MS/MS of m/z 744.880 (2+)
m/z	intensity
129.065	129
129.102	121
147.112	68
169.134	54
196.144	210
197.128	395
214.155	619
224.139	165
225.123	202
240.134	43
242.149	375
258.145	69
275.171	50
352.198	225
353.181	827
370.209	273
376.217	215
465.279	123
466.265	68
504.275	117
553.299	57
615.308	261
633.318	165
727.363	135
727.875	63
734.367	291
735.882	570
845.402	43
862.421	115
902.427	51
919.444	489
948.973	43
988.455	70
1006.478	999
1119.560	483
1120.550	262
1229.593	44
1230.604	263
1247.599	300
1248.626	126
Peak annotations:
147.112 y1 +K
275.171 y2 +Q
376.217 y3 +T
504.275 y4 +Q
633.318 y5 +E
734.367 y6 +T
862.421 y7 +Q
919.444 y8 +G
1006.478 y9 +S
1119.560 y10 +L
242.149 b2 +QI
370.209 b3 +Q
129.102 y1-H2O
258.145 y2-NH3
615.308 y5-H2O
845.402 y7-NH3
902.427 y8-NH3
224.139 b2-H2O
225.123 b2-NH3
352.198 b3-H2O
353.181 b3-NH3
465.279 b4-H2O
466.265 b4-NH3
553.299 b5-NH3
214.155 a2
735.882 precursor-H2O^2
ID: QIQLSGQTEQTQK
How sure: probable
PTMs: none
Elemental formula: C61H105N19O24
Matched intensity: 77%
Bond coverage: 11 of 12
Source protein: Cornulin (CRNN, Q9UBG3)
Protein positions: 182-194
Species: Homo sapiens
Neutral mass: 1487.745 Da
Stretches of unproven order: Q1-I2

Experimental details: This sample is of Homo sapiens origin. Fragmentation used: HCD.